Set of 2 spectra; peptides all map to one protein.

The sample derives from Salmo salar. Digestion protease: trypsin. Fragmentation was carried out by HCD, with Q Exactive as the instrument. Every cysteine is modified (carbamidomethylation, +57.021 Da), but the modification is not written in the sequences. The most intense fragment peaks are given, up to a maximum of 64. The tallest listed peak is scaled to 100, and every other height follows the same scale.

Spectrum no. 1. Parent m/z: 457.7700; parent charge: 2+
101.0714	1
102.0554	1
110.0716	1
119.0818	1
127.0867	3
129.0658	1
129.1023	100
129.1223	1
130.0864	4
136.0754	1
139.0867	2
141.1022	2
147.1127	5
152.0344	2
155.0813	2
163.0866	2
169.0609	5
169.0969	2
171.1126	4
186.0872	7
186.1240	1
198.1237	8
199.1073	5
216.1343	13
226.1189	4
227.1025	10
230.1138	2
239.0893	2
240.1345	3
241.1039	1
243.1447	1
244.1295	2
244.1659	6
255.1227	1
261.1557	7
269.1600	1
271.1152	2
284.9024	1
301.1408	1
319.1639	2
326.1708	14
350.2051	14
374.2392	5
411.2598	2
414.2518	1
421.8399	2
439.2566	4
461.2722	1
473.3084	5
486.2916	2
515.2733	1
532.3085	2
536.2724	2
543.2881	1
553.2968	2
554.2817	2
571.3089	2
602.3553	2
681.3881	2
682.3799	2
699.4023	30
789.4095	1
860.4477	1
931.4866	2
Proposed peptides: {"SKPEVLNK": 0.99}
Annotation:
- 129.1023: y1-H2O
- 699.4023: y6
- 350.2051: y6 2+
- 326.1708: internal PEV
- 216.1343: b2
- 198.1237: b2-H2O
- 261.1557: y2
- 374.2392: y3
- 147.1127: y1
- 473.3084: y4
- 199.1073: b2-NH3
- 130.0864: y1-NH3
- 439.2566: internal PEVL
- 244.1295: y2-NH3
- 553.2968: internal PEVLN
- 682.3799: y6-NH3
- 681.3881: y6-H2O
- 602.3553: y5
- 102.0554: immonium E
- 414.2518: y7 2+
- 243.1447: y2-H2O

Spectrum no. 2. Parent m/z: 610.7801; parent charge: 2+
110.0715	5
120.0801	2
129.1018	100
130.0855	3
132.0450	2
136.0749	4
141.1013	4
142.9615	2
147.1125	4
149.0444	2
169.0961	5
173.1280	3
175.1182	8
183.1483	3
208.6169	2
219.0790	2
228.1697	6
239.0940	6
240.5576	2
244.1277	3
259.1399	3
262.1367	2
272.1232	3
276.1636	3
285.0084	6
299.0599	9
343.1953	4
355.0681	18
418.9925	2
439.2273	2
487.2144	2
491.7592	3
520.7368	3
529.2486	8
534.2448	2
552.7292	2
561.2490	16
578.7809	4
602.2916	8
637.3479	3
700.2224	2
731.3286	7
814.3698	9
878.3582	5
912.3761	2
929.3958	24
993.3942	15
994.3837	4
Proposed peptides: {"VKDM[+15.9949]EYYTR": 0.99}
Annotation:
- 929.3958: y7-CH4SO
- 561.2490: y8 2+
- 993.3942: y7
- 814.3698: y6-CH4SO
- 529.2486: y8-CH4SO 2+
- 175.1182: y1
- 602.2916: y4
- 731.3286: y5
- 228.1697: b2
- 878.3582: y6
- 343.1953: b3
- 136.0749: immonium Y
- 578.7809: parent-CH4SO 2+
- 259.1399: y2-NH3
- 276.1636: y2
- 552.7292: y8-NH3 2+
- 439.2273: y3

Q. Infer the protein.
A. EGF-like domain-containing protein (LOC106606371, A0A1S3S0Q1).

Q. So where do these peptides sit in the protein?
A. VKDMEYYTR (22-30), SKPEVLNK (374-381).

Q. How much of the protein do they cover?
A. Out of 512 residues, 17; that is 3%.